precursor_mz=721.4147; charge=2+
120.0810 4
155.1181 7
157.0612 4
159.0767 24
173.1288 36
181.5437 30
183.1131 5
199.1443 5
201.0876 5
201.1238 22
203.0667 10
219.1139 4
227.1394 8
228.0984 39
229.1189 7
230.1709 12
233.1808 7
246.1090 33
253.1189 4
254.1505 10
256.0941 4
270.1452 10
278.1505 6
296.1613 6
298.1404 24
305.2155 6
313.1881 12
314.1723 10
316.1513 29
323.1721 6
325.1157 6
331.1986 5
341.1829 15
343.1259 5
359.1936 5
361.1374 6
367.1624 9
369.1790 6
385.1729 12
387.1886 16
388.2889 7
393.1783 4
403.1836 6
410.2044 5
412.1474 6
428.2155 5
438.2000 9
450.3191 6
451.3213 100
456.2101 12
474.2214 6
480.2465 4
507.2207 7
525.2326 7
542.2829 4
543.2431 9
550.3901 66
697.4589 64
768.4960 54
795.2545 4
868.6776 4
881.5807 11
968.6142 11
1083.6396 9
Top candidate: SASIDSLAFVK(+304.21) [high, 99%]
Modifications: a TMTpro tag on K11
Precursor error: -0.0 ppm
Explained intensity: 71%
Residues the ladder does not order: S1-A2
Fragment assignments: {"451.3213": "y1", "550.3901": "y2", "697.4589": "y3", "768.4960": "y4", "228.0984": "b3-H2O", "173.1288": "int(SI-CO)", "246.1090": "b3", "316.1513": "int(SID)", "298.1404": "int(SID-H2O)", "159.0767": "b2", "201.1238": "int(SI)", "387.1886": "int(ASID)", "341.1829": "b4-H2O", "456.2101": "b5-H2O", "881.5807": "y5", "968.6142": "y6", "203.0667": "int(DS)", "1083.6396": "y7", "543.2431": "b6-H2O", "229.1189": "int(ID)", "305.2155": "intact tag", "403.1836": "int(SIDS)", "474.2214": "b5", "331.1986": "a4", "183.1131": "int(SI-H2O)", "359.1936": "b4", "120.0810": "Imm-F", "219.1139": "int(AF)"}

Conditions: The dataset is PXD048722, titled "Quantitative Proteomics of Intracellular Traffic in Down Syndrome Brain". Source organism: Mus musculus. The proteins were cleaved with trypsin. Measured on Orbitrap Fusion.